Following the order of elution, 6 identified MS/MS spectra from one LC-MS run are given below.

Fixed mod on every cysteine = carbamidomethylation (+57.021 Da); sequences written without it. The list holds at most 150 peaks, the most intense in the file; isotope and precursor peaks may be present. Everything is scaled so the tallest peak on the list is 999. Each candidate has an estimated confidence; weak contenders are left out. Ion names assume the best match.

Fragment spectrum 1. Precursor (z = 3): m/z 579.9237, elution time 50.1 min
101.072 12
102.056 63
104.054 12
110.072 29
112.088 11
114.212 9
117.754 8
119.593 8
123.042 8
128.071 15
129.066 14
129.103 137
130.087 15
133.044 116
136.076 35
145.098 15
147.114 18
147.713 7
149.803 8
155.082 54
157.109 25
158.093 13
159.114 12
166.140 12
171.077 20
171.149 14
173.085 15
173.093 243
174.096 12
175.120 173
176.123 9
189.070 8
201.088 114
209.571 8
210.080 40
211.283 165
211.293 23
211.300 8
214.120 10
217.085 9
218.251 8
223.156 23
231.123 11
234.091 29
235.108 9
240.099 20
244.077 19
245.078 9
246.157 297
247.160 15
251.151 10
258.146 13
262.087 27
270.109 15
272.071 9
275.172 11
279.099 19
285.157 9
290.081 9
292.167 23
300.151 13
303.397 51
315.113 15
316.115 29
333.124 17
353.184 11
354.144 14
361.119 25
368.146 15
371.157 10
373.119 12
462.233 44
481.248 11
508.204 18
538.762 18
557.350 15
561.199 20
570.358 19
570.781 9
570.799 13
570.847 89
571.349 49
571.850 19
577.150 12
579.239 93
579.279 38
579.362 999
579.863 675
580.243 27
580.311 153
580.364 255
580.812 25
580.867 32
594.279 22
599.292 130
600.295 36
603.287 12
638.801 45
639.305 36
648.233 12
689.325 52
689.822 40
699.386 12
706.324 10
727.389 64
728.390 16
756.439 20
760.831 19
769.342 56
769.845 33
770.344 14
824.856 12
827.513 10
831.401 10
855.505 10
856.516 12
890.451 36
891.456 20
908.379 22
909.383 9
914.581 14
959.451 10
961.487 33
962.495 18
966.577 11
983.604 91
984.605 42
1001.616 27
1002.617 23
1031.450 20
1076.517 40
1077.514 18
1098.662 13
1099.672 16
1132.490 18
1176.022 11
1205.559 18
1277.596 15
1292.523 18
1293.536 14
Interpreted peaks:
175.120 → y1 +R
246.157 → y2 +A
462.233 → y4 +TD
599.292 → y5 +H
300.151 → y5^2
727.389 → y6 +K
890.451 → y7 +Y
961.487 → y8 +A
481.248 → y8^2
1076.517 → y9 +D
538.762 → y9^2
1205.559 → y10 +E
603.287 → y10^2
638.801 → y11^2 +A
689.325 → y12^2 +T
769.342 → y13^2 +C
201.088 → b2 +AE
361.119 → b3 +C
157.109 → y1-H2O
158.093 → y1-NH3
594.279 → y10-H2O^2
760.831 → y13-NH3^2
824.856 → y14-H2O^2
173.093 → a2
333.124 → a3
234.091 → internal CT-CO
235.108 → internal AY
244.077 → internal CT-H2O
245.078 → internal ED
262.087 → internal CT
272.071 → internal EC-H2O
290.081 → internal EC
292.167 → internal YK
316.115 → internal AED
354.144 → internal HTD
102.056 → imm(E)
110.072 → imm(H)
112.088 → imm(R-NH3)
133.044 → imm(C(cam))
136.076 → imm(Y)
174.096 → a2 isotope
176.123 → y1 isotope
247.160 → y2 isotope
600.295 → y5 isotope
639.305 → y11^2 isotope
689.822 → y12^2 isotope
728.390 → y6 isotope
769.845 → y13^2 isotope
770.344 → y13^2 2nd isotope
891.456 → y7 isotope
962.495 → y8 isotope
1077.514 → y9 isotope
Rank 1: AECTAEDAYKHTDAR 0.99
Elemental formula: C70H108N22O28S
Precursor error: +3.9 ppm
Protein match: Malic enzyme (Men-b, E1JIZ4)

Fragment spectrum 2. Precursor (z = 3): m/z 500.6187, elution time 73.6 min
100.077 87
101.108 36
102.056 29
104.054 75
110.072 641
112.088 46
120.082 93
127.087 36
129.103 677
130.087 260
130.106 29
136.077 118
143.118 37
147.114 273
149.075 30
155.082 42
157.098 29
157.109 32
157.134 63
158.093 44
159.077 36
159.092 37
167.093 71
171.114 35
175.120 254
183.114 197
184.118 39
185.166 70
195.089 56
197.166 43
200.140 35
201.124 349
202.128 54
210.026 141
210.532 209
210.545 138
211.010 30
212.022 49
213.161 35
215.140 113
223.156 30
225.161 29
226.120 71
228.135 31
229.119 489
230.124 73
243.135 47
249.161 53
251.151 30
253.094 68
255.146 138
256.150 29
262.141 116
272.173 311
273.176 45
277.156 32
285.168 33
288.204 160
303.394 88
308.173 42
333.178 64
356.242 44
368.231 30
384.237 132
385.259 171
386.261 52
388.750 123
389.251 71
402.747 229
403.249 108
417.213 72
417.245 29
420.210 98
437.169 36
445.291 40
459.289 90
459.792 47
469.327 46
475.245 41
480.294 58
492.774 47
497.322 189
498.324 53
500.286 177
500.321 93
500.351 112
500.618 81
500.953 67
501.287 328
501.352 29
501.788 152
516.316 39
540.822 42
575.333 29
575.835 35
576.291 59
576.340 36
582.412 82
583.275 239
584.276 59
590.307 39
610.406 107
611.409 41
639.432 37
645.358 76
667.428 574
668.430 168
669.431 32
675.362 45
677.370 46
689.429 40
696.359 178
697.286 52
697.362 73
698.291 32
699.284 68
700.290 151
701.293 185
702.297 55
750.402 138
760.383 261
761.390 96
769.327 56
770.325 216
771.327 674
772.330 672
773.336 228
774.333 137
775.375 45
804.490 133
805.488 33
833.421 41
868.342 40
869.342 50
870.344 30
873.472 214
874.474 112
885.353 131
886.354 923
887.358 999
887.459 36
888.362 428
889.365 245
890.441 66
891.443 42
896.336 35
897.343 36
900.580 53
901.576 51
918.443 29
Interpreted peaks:
147.114 → y1 +K
262.141 → y2 +D
333.178 → y3 +A
167.093 → y3^2
420.210 → y4 +S
583.275 → y5 +Y
696.359 → y6 +L
833.421 → y7 +H
417.213 → y7^2
890.441 → y8 +G
285.168 → b2 +RQ
384.237 → b3 +V
497.322 → b4 +I
249.161 → b4^2
610.406 → b5 +I
667.428 → b6 +G
804.490 → b7 +H
402.747 → b7^2
459.289 → b8^2 +L
540.822 → b9^2 +Y
677.370 → b12^2 +SAD
129.103 → y1-H2O
130.087 → y1-NH3
480.294 → b4-NH3
575.333 → b10-H2O^2
356.242 → a3
469.327 → a4
582.412 → a5
639.432 → a6
500.618 → precursor^3
308.173 → internal IGH
437.169 → internal YSAD
101.108 → imm(K)
110.072 → imm(H)
112.088 → imm(R-NH3)
136.077 → imm(Y)
130.106 → y1-H2O isotope
403.249 → b7^2 isotope
459.792 → b8^2 isotope
498.324 → b4 isotope
500.953 → precursor^3 isotope
575.835 → b10-H2O^2 isotope
576.340 → b10-H2O^2 2nd isotope
584.276 → y5 isotope
611.409 → b5 isotope
668.430 → b6 isotope
669.431 → b6 2nd isotope
697.362 → y6 isotope
805.488 → b7 isotope
891.443 → y8 isotope
Rank 1: RQVIIGHLYSADK 0.99
Elemental formula: C67H110N20O19
Precursor error: +5.8 ppm
Protein match: LYR motif-containing protein 4 homolog (bcn92, O46098)

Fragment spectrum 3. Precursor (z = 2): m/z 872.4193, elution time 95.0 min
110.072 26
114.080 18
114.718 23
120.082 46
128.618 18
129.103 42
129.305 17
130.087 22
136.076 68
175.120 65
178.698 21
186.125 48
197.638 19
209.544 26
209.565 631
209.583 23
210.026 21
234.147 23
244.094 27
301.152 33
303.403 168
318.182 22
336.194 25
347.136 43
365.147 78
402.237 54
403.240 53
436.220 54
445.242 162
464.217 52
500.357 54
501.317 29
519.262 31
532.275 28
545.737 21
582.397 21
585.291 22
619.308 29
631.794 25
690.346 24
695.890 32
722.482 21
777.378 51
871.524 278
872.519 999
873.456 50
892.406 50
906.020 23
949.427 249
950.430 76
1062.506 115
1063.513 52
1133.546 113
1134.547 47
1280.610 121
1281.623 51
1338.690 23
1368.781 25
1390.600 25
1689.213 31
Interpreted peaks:
234.147 → y2 +SK
445.242 → y4 +PN
532.275 → y5 +S
619.308 → y6 +S
690.346 → y7 +A
777.378 → y8 +S
892.406 → y9 +D
949.427 → y10 +G
1062.506 → y11 +I
1133.546 → y12 +A
1280.610 → y13 +F
365.147 → b3 +YSN
464.217 → b4 +V
129.103 → y1-H2O
130.087 → y1-NH3
347.136 → b3-H2O
436.220 → a4
301.152 → internal SNV
318.182 → internal VFA
120.082 → imm(F)
136.076 → imm(Y)
950.430 → y10 isotope
1063.513 → y11 isotope
1134.547 → y12 isotope
1281.623 → y13 isotope
Rank 1: YSNVFAIGDSASSPNSK 0.99
Elemental formula: C75H114N20O28
Precursor error: +7.4 ppm
Protein match: Sulfide:quinone oxidoreductase, mitochondrial (Sqor, Q9VZF6)

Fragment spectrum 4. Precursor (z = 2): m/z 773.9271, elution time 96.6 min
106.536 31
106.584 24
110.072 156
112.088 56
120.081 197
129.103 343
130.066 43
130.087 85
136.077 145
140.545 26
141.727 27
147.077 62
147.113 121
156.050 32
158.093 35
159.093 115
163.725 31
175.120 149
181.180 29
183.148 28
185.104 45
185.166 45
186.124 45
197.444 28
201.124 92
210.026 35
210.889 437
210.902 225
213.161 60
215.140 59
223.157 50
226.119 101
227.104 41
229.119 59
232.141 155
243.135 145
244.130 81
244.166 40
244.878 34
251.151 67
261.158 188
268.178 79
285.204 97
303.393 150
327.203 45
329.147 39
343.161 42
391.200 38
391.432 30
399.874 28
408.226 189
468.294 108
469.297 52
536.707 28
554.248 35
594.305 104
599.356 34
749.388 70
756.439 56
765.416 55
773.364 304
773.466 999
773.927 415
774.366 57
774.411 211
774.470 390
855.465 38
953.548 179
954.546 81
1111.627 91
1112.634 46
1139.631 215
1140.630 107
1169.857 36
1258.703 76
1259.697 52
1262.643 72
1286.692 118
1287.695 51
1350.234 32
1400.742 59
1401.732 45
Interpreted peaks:
147.113 → y1 +K
261.158 → y2 +N
408.226 → y3 +F
594.305 → y4 +W
1262.643 → y10
285.204 → b2 +KR
953.548 → b8
1139.631 → b9 +W
1286.692 → b10 +F
1400.742 → b11 +N
129.103 → y1-H2O
130.087 → y1-NH3
244.130 → y2-NH3
391.200 → y3-NH3
268.178 → b2-NH3
1111.627 → a9
1258.703 → a10
765.416 → precursor-NH3^2
773.927 → precursor^2
112.088 → imm(R-NH3)
120.081 → imm(F)
159.093 → imm(W)
954.546 → b8 isotope
1112.634 → a9 isotope
1140.630 → b9 isotope
1259.697 → a10 isotope
1287.695 → b10 isotope
Rank 1: KRPELETVWFNK 0.90
Elemental formula: C72H111N19O19
Precursor error: +6.0 ppm
Protein match: Sideroflexin-1-3 (Sfxn1-3, Q9VN13)

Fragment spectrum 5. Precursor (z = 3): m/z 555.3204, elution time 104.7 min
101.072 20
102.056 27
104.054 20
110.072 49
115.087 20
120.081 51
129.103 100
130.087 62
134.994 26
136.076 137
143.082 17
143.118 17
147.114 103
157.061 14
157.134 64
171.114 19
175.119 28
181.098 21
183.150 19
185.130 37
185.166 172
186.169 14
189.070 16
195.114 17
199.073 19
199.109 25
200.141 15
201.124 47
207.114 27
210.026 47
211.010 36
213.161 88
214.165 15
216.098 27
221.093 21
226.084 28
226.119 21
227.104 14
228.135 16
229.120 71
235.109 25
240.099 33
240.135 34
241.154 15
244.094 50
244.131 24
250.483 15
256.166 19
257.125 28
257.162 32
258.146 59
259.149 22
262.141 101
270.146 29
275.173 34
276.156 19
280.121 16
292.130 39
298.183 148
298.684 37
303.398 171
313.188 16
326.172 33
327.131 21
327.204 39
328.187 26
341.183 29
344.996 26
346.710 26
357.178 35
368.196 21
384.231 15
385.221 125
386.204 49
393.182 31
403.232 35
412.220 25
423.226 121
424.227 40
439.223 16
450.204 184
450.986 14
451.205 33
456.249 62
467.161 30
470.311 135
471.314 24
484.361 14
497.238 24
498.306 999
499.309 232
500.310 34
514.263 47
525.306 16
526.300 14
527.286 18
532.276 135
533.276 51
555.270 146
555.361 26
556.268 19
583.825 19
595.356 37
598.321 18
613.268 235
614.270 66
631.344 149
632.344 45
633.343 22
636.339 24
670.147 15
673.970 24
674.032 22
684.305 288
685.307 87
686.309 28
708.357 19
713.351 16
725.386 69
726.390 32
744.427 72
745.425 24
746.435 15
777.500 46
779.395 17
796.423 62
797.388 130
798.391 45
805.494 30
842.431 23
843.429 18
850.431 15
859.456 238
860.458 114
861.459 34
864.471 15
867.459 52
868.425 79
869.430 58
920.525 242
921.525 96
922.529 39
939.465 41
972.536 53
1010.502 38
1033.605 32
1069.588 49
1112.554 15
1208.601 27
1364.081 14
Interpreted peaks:
147.114 → y1 +K
275.173 → y2 +Q
403.232 → y3 +Q
532.276 → y4 +E
631.344 → y5 +V
744.427 → y6 +L
859.456 → y7 +D
972.536 → y8 +I
1069.588 → y9 +P
583.825 → y10^2 +P
385.221 → b3 +REV
498.306 → b4 +L
595.356 → b5 +P
298.183 → b5^2
346.710 → b6^2 +P
805.494 → b7 +I
920.525 → b8 +D
1033.605 → b9 +L
129.103 → y1-H2O
130.087 → y1-NH3
257.162 → y2-H2O
258.146 → y2-NH3
386.204 → y3-NH3
514.263 → y4-H2O
842.431 → y7-NH3
526.300 → y9-H2O^2
368.196 → b3-NH3
470.311 → a4
777.500 → a7
185.166 → internal VL-CO
195.114 → internal PP
201.124 → internal EV-CO
213.161 → internal VL
229.120 → internal EV
257.125 → internal QQ
326.172 → internal PID
328.187 → internal DLV
357.178 → internal VEQ
423.226 → internal PPID
101.072 → imm(Q)
102.056 → imm(E)
186.169 → internal VL-CO isotope
214.165 → internal VL isotope
259.149 → y2-NH3 isotope
298.684 → b5^2 isotope
424.227 → internal PPID isotope
471.314 → a4 isotope
499.309 → b4 isotope
500.310 → b4 2nd isotope
533.276 → y4 isotope
632.344 → y5 isotope
633.343 → y5 2nd isotope
745.425 → y6 isotope
843.429 → y7-NH3 isotope
860.458 → y7 isotope
861.459 → y7 2nd isotope
921.525 → b8 isotope
922.529 → b8 2nd isotope
Rank 1: REVLPPIDLVEQQK 0.99
Elemental formula: C74H126N20O23
Precursor error: +5.3 ppm
Protein match: NADH dehydrogenase [ubiquinone] 1 alpha subcomplex subunit 7 (ND-B14.5A, O97418)

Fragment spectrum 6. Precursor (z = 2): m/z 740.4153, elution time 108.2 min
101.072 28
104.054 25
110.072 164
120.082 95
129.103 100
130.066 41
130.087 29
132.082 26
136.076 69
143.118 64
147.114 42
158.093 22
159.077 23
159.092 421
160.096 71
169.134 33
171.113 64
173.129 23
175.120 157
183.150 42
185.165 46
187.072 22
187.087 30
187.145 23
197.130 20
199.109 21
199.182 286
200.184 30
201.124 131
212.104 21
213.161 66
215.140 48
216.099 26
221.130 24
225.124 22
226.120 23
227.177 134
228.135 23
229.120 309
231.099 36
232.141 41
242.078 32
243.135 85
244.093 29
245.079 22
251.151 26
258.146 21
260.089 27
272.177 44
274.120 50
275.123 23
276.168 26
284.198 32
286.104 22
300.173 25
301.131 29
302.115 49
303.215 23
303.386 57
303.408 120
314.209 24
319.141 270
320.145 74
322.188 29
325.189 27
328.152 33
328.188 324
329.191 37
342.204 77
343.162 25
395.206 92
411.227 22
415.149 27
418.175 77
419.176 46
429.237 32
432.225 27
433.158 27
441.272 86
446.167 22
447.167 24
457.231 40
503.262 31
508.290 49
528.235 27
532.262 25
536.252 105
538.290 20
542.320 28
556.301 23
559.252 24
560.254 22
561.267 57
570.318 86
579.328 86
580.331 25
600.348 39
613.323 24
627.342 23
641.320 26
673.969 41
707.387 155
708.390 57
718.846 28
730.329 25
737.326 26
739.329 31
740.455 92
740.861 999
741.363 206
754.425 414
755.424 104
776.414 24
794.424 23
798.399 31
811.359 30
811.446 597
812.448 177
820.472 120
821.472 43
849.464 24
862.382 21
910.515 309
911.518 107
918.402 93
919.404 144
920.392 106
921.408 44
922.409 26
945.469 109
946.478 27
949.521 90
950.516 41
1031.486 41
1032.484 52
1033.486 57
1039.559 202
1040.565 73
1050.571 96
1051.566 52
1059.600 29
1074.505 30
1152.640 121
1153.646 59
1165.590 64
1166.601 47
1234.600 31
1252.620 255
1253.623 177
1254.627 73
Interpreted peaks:
175.120 → y1 +R
276.168 → y2 +T
600.348 → y6
754.425 → y8 +PG
811.446 → y9 +G
910.515 → y10 +V
1039.559 → y11 +E
1152.640 → y12 +L
229.120 → b2 +DL
328.188 → b3 +V
441.272 → b4 +L
570.318 → b5 +E
158.093 → y1-NH3
794.424 → y9-NH3
201.124 → a2
542.320 → a5
212.104 → internal GPG
228.135 → internal GGI
325.189 → internal PGGI
342.204 → internal VLE
329.191 → b3 isotope
755.424 → y8 isotope
812.448 → y9 isotope
911.518 → y10 isotope
1040.565 → y11 isotope
1153.646 → y12 isotope
Rank 1: DLVLEVGPGPGGITR 0.99
Elemental formula: C65H110N18O21
Precursor error: +4.6 ppm
Protein match: Dimethyladenosine transferase 1, mitochondrial (mtTFB1, Q9VTM5)

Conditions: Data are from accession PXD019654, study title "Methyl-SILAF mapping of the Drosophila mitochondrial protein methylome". The analysed material came from Drosophila melanogaster. Peptides were generated by digestion with trypsin. Frag. method: HCD.